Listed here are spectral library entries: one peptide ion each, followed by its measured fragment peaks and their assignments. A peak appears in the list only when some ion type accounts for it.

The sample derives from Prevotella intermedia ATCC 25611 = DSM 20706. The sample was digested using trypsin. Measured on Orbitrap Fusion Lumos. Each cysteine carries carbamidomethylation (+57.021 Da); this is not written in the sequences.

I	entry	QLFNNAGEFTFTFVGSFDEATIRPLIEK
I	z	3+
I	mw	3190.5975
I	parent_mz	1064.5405
1) (1575.839,100) [y14]
2) (120.081,66) [immonium F]
3) (214.155,38) [a2]
4) (1674.908,38) [y15]
5) (671.317,30) [b6-NH3]
6) (1284.717,30) [y11]
7) (1169.691,26) [y10]
8) (242.150,22) [b2]
9) (1040.648,22) [y9]
10) (1431.783,21) [y12]
11) (1518.818,20) [y13]
12) (969.610,18) [y8]
13) (755.479,17) [y6]
14) (1821.976,17) [y16]
15) (249.124,17) [internal FT]
16) (1923.019,15) [y17]
17) (599.378,15) [y5]
18) (600.280,15) [b5-NH3]
19) (262.119,14) [internal FN]
20) (389.220,13) [b3]
21) (221.129,12) [internal FT-CO]
22) (788.927,11) [y14^2 iso1]
23) (788.425,10) [y14^2]
24) (1252.634,10) [y22^2]
25) (868.563,9) [y7]
26) (231.113,9) [internal FT-H2O]
27) (857.387,9) [b8-NH3]
28) (962.016,8) [y17^2]
29) (224.140,8) [b2-H2O]
30) (276.156,8) [y2]
31) (1159.608,8) [y20^2]
32) (911.996,8) [y16^2 iso1]
33) (1086.074,8) [y19^2]
34) (1036.053,8) [y18^2 iso1]
35) (1104.514,8) [b10-H2O]
36) (229.094,8) [internal NN]
37) (376.163,8) [internal FNN]
38) (1558.827,7) [y14-NH3]
39) (372.193,7) [b3-NH3]
40) (838.462,7) [y15^2 iso1]
41) (1557.828,7) [y14-H2O]
42) (837.960,6) [y15^2]
43) (147.113,6) [y1]
44) (258.145,6) [y2-H2O]
45) (670.333,6) [b6-H2O]
46) (485.252,6) [b4-H2O]
47) (1352.632,6) [b12-H2O]
48) (856.396,5) [b8-H2O]
49) (371.209,5) [b3-H2O]
50) (1035.549,5) [y18^2]
51) (300.131,5) [internal NNA]
52) (1058.871,5) [p-NH3^3]
53) (911.494,5) [y16^2]
54) (728.340,4) [b7-NH3]
55) (129.066,4) [internal AG]
56) (874.409,4) [b8]
57) (599.294,4) [b5-H2O]
58) (435.189,4) [internal GEFT]
59) (1003.466,4) [b9-H2O]
60) (497.241,4) [internal FTFT]
61) (1151.682,4) [y10-H2O]
62) (617.300,4) [b5]
63) (585.351,4) [y10^2]
64) (1657.891,4) [y15-NH3]
65) (334.141,4) [internal GEF]
66) (727.355,4) [b7-H2O]
How sure: 99%

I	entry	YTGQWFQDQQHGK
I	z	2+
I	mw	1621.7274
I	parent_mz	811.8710
1) (987.464,100) [y8]
2) (1174.544,91) [y9 iso1]
3) (1173.542,75) [y9]
4) (341.193,71) [y3]
5) (712.338,62) [y6]
6) (840.397,55) [y7]
7) (265.117,48) [b2]
8) (823.372,45) [y7-NH3]
9) (237.123,44) [a2]
10) (204.134,39) [y2]
11) (450.197,36) [b4]
12) (597.310,35) [y5]
13) (159.092,35) [immonium W]
14) (287.134,35) [internal TGQ]
15) (136.075,27) [immonium Y]
16) (636.279,24) [b5]
17) (304.130,24) [b3-H2O]
18) (147.112,23) [y1]
19) (323.183,23) [y3-H2O]
20) (679.815,23) [y11^2]
21) (580.281,21) [y5-NH3]
22) (129.102,17) [y1-H2O]
23) (110.071,13) [immonium H]
24) (101.071,12) [immonium Q]
How sure: 99%